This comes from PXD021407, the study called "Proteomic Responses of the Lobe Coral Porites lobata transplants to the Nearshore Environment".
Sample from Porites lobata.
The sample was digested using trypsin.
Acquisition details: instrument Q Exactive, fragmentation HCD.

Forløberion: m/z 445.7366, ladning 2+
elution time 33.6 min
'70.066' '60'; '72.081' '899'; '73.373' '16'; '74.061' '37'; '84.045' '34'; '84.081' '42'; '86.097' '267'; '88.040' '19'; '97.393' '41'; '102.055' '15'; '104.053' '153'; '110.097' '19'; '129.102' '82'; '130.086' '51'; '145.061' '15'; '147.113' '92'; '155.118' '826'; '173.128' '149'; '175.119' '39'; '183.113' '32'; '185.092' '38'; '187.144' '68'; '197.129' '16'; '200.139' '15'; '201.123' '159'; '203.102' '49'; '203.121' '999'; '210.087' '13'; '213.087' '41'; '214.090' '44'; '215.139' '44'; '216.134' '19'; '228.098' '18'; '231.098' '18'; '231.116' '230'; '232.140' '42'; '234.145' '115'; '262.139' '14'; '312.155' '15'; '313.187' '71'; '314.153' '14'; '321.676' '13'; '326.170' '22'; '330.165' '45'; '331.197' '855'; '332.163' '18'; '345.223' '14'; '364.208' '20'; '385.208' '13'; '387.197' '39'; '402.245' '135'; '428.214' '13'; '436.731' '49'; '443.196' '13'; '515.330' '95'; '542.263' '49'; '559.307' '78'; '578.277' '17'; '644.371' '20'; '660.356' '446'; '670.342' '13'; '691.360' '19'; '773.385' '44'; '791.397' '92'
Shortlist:
1) VMTIDPSK: 99%
Modified residues: none | Formula: C38H67N9O13S | Precursor mass error: +0.8 ppm | Matched intensity: 73% | Bond coverage: 6 of 7 | Protein: Ependymin (PLOB_00028505, A0ABN8RVK4) | Position in protein: 32-39 | Organism: Porites lobata | Observed mass: 889.459 Da | Order taken from the database: I4-D5
Peak identities:
70.066 → imm(P)
72.081 → imm(V)
74.061 → imm(T)
84.081 → imm(K-NH3)
86.097 → imm(L/I)
88.040 → imm(D)
104.053 → imm(M)
129.102 → y1-H2O
130.086 → y1-NH3
147.113 → y1
185.092 → internal PS
187.144 → internal TI-CO
197.129 → internal TI-H2O
203.121 → a2
213.087 → internal DP
215.139 → internal TI
216.134 → y2-H2O
231.116 → b2
234.145 → y2
312.155 → internal TID-H2O
313.187 → y3-H2O
314.153 → b3-H2O
321.676 → y6-H2O 2+
326.170 → internal IDP
330.165 → internal TID
331.197 → y3
332.163 → b3
387.197 → y7-H2O 2+
428.214 → y4-H2O
436.731 → p-H2O 2+
542.263 → b5-H2O
559.307 → y5
660.356 → y6
773.385 → y7-H2O
791.397 → y7